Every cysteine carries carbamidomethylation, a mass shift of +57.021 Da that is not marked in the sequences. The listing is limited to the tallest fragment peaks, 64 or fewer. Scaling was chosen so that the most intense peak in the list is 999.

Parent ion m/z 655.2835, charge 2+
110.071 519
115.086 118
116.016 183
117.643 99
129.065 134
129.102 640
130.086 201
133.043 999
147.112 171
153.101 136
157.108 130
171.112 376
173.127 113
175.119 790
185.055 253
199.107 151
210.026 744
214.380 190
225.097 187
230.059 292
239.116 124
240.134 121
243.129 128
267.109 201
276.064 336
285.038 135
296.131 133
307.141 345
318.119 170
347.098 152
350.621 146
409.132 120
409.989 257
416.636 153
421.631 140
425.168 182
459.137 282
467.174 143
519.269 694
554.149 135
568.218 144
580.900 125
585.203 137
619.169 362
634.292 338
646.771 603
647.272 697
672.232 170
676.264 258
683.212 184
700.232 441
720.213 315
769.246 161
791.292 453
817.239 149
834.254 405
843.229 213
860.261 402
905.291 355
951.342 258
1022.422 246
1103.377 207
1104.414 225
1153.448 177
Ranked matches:
1. RMGESDDCLAR | secure
Chemical formula: C49H84N18O20S2; Calculated mass: 1308.5551 Da; Precursor mass error: -2.0 ppm; Intensity explained: 33%; Cleavages seen: 6 of 10; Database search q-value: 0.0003; Source protein: 40S ribosomal protein S21 (DPMN_083403, A0A9D3YCS1); Residues: 61-71; Measured neutral mass: 1308.552 Da; Stretches of unproven order: G3-D6, L9-A10
Peak assignments:
ion	m/z
imm(C(cam))	133.043
y1-H2O+	157.108
y1+	175.119
y4+	519.269
b10++	568.218
y5+	634.292
prec-NH3++	646.771
prec-NH3++ iso1	647.272
b6+	676.264
b7+	791.292
b8+	951.342
y9+	1022.422
y10+	1153.448

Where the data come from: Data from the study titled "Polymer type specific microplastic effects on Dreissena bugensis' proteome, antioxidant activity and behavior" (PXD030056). The material is from Dreissena rostriformis bugensis. Recorded for this sample: material: digestive gland. The peptides come from proteins digested with trypsin. The instrument used was Q Exactive HF-X.